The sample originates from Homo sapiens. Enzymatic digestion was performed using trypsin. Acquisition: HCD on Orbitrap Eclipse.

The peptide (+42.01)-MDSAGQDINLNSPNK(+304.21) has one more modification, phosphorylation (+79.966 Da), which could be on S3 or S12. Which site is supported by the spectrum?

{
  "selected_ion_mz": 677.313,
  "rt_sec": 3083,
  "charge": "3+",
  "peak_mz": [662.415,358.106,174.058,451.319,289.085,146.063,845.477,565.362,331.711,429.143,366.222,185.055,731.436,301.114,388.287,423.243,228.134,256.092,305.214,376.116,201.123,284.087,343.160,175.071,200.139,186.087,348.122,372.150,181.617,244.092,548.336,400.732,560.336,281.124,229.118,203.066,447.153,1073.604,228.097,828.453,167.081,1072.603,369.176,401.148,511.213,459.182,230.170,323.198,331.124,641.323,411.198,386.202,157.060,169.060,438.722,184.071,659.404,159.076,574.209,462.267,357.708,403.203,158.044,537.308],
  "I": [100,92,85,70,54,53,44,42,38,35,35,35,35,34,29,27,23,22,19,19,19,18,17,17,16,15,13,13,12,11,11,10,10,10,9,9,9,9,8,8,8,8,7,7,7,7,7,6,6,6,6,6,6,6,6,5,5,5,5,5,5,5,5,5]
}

Putting the modification on S12 matches b3 at 376.116 and b4 at 447.153; putting it on S3 does not. Site = S12; peptide = (+42.01)-MDSAGQDINLNS(+79.97)PNK(+304.21).

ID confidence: confident, 99%
Identified fragments: [(662.415, "y3"), (358.106, "b3-H2O"), (174.058, "b1"), (451.319, "y1"), (289.085, "b2"), (146.063, "a1"), (845.477, "y5-H3PO4"), (565.362, "y2"), (331.711, "y3 2+"), (429.143, "b4-H2O"), (366.222, "y4-H3PO4 2+"), (185.055, "int DS-H2O"), (731.436, "y4-H3PO4"), (301.114, "int GQD"), (423.243, "y5-H3PO4 2+"), (228.134, "int IN"), (305.214, "tag ion"), (376.116, "b3"), (201.123, "int DI-CO"), (343.160, "int DIN"), (175.071, "int DS-CO"), (200.139, "int IN-CO"), (186.087, "int GQ"), (348.122, "a3"), (372.150, "int AGQD"), (244.092, "int QD"), (548.336, "y2-NH3"), (229.118, "int DI"), (203.066, "int DS"), (447.153, "b4"), (1073.604, "y7-H3PO4 isotope"), (1072.603, "y7-H3PO4"), (323.198, "y3-NH3 2+"), (331.124, "int DSAG"), (159.076, "int SA")]